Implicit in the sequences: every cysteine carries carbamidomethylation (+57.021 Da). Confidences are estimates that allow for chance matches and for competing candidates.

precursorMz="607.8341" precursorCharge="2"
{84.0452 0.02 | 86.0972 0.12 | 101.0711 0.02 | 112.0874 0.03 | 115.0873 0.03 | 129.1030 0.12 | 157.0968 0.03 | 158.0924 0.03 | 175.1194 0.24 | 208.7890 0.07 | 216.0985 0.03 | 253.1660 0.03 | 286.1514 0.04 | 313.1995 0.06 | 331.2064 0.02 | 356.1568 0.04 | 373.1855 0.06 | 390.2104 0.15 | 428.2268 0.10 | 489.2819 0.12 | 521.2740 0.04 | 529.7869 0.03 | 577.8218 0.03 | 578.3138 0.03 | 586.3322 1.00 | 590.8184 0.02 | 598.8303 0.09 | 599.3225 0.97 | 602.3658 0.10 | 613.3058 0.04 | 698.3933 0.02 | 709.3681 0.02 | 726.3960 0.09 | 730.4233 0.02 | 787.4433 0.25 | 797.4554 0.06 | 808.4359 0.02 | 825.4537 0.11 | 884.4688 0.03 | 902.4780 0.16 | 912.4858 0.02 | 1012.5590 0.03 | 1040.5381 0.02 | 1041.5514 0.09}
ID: [+43.0058]-LRDGQLVSQR (very likely)
Modifications: carbamylation on the N-terminus
Elemental formula: C49H87N19O17
Calculated mass: 1213.6527 Da
Mass error: +0.8 ppm
Matched intensity: 71%
Bond coverage: 9 of 9
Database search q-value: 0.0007
From protein: Prolyl hydroxylase EGLN2 (EGLN2, Q96KS0)
Taxon: Homo sapiens
Fragment assignments:
84.0452,immonium Q-17
86.0972,immonium L/I
101.0711,immonium Q
112.0874,immonium R-17
129.1030,a1
157.0968,b1
158.0924,y1-17
175.1194,y1
216.0985,int SQ
286.1514,y2-17
313.1995,b2
373.1855,y3-17
390.2104,y3
428.2268,b3
489.2819,y4
521.2740,y9-17^2
529.7869,y9^2
598.8303,precursor-18^2
599.3225,precursor-17^2
602.3658,y5
613.3058,b5
698.3933,a6
709.3681,b6-17
726.3960,b6
730.4233,y6
787.4433,y7
808.4359,b7-17
825.4537,b7
884.4688,y8-18
902.4780,y8
912.4858,b8
1012.5590,a9
1040.5381,b9
1041.5514,y9-17

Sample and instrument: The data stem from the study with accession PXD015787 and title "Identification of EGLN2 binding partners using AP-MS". The sample under study is from Homo sapiens. Conditions of this sample: material: cell lysate GST pull-down; extract: GST affinity purification, tryptic peptides. Digestion protease: trypsin. Tandem mass spectra were obtained on Q Exactive by means of HCD fragmentation.